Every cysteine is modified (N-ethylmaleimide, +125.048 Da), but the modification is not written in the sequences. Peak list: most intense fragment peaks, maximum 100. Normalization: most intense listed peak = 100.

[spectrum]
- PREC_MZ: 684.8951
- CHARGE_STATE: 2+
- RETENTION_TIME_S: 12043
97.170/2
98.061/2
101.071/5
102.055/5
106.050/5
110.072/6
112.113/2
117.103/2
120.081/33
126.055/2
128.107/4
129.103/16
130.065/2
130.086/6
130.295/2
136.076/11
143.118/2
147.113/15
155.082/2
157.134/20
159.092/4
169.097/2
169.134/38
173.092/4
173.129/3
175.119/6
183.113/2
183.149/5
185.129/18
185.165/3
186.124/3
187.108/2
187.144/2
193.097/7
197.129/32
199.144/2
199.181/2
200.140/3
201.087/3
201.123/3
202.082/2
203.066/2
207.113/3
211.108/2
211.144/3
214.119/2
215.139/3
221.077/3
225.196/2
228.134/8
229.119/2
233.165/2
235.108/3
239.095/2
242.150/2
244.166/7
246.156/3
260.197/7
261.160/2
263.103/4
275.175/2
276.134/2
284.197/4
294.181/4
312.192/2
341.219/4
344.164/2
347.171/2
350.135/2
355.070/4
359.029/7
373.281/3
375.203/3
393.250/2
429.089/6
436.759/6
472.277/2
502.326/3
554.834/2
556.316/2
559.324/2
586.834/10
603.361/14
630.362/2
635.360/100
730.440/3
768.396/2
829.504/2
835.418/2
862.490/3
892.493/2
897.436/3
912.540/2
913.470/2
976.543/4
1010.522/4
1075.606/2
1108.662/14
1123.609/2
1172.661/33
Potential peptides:
1) VPPVM(+15.99)VIDEILK | 99%
Chemical formula: C63H109N13O18S | Calculated monoisotopic mass: 1367.7734 Da | Protein: Protein TRC8 homolog (Trc8, Q7KRW1) | Neutral mass: 1367.776 Da
Annotated peaks:
635.360: y11++
169.134: a2
1172.661: y10
197.129: b2
129.103: y1-H2O
147.113: y1
1108.662: y10-CH4SO
603.361: y11-CH4SO++
586.834: y10++
260.197: y2
130.086: y1-NH3
102.055: immonium E
294.181: b3
976.543: y8
201.123: ID-CO internal
373.281: y3
502.326: y4
730.440: y6
229.119: ID internal
829.504: y7
1075.606: y9
554.834: y10-CH4SO++
393.250: b4
912.540: y8-CH4SO
556.316: PVM(+15.99)VI internal
344.164: PVM(+15.99) internal

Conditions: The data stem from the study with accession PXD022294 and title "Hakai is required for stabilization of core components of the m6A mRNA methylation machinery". Sample organism: Drosophila melanogaster. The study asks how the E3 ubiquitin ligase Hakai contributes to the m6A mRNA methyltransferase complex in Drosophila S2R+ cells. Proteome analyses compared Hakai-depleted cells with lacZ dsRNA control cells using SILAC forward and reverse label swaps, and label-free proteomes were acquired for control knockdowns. Experimental condition: strain: S2R+; material: cells; genotype: control knockdown (lacZ dsRNA). The peptides come from proteins digested with trypsin. Spectra were acquired by HCD fragmentation; the instrument was Q Exactive Plus.